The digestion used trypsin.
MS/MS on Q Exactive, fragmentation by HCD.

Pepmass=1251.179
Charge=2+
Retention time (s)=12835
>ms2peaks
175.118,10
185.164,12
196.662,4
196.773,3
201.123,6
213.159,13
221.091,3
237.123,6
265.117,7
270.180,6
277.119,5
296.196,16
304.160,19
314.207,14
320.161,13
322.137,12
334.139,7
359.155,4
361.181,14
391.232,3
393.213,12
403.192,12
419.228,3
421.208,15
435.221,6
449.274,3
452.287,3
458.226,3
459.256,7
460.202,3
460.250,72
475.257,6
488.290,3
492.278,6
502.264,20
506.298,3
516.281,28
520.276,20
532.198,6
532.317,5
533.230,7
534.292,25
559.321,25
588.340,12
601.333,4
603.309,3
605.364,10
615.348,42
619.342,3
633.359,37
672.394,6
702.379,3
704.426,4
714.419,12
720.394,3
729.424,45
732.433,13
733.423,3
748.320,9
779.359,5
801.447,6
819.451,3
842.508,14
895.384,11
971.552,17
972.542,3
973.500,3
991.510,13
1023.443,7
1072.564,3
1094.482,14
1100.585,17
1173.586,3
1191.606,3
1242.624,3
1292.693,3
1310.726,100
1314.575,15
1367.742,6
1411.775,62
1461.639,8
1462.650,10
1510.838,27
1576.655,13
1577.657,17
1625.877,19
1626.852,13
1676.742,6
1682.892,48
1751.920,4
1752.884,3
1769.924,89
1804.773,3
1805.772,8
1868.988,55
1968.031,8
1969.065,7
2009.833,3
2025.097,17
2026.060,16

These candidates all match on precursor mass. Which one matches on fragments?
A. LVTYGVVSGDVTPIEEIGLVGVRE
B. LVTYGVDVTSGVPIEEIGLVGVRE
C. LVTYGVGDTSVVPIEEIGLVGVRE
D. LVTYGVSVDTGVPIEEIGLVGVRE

Candidate A. Matches among the b and y ions: 24 for A, 17 for B, 17 for C and 20 for D.

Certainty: very strong
Fragment assignments:
304.160  y2 +RE
460.250  y4 +GV
559.321  y5 +V
672.394  y6 +L
729.424  y7 +G
842.508  y8 +I
971.552  y9 +E
1100.585  y10 +E
1310.726  y12 +PI
1411.775  y13 +T
1510.838  y14 +V
1625.877  y15 +D
1682.892  y16 +G
1769.924  y17 +S
1868.988  y18 +V
2025.097  y20 +GV
213.159  b2 +LV
314.207  b3 +T
534.292  b5 +YG
633.359  b6 +V
732.433  b7 +V
819.451  b8 +S
991.510  b10 +GD
1191.606  b12 +VT
1751.920  y17-H2O
1752.884  y17-NH3
296.196  b3-H2O
459.256  b4-H2O
516.281  b5-H2O
615.348  b6-H2O
714.419  b7-H2O
801.447  b8-H2O
973.500  b10-H2O
1072.564  b11-H2O
185.164  a2
506.298  a5
605.364  a6
201.123  internal VT
221.091  internal YG
237.123  internal TY-CO
265.117  internal TY
270.180  internal GLV
320.161  internal YGV
322.137  internal TYG
359.155  internal VSGD
419.228  internal YGVV
421.208  internal VTYG